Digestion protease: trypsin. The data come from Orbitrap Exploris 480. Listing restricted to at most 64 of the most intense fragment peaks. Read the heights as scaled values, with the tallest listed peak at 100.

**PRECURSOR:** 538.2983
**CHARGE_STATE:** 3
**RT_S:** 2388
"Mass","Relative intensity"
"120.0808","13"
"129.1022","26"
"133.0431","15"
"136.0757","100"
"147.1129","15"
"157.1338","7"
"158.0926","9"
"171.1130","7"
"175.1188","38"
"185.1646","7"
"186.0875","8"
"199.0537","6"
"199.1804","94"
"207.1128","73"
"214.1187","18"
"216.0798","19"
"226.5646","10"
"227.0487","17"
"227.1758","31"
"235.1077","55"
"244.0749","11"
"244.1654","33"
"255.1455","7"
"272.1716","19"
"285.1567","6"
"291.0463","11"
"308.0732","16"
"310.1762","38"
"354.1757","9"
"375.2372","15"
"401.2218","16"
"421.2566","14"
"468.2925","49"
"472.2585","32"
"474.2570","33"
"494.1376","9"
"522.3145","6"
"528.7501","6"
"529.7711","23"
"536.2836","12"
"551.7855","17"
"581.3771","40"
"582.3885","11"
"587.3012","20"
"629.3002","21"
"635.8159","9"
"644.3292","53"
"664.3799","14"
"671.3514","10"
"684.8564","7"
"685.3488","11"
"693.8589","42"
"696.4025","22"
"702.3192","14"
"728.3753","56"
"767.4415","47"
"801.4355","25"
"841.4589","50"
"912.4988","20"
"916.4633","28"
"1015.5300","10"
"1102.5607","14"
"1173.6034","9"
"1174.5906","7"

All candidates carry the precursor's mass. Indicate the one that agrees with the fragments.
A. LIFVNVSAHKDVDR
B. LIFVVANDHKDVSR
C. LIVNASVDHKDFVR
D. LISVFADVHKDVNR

C, which is LIVNASVDHKDFVR. b and y ions matched to peaks: 3 for A, 3 for B, 15 for C and 3 for D.

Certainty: almost certain
Annotated peaks: 175.1188 y1 +R, 421.2566 y3 +FV, 536.2836 y4 +D, 664.3799 y5 +K, 801.4355 y6 +H, 401.2218 y6^2, 916.4633 y7 +D, 1015.5300 y8 +V, 1102.5607 y9 +S, 551.7855 y9^2, 1173.6034 y10 +A, 587.3012 y10^2, 644.3292 y11^2 +N, 693.8589 y12^2 +V, 227.1758 b2 +LI, 158.0926 y1-NH3, 635.8159 y11-NH3^2, 684.8564 y12-H2O^2, 685.3488 y12-NH3^2, 199.1804 a2, 285.1567 int VNA, 120.0808 F immonium
Probable co-eluting peptide: C[Carbamidomethyl]M[Oxidation]ADLPVPR (2+, m/z 537.76): 272.1716 y2, 308.0732 b2, 468.2925 y4, 494.1376 b4, 581.3771 y5, 696.4025 y6, 767.4415 y7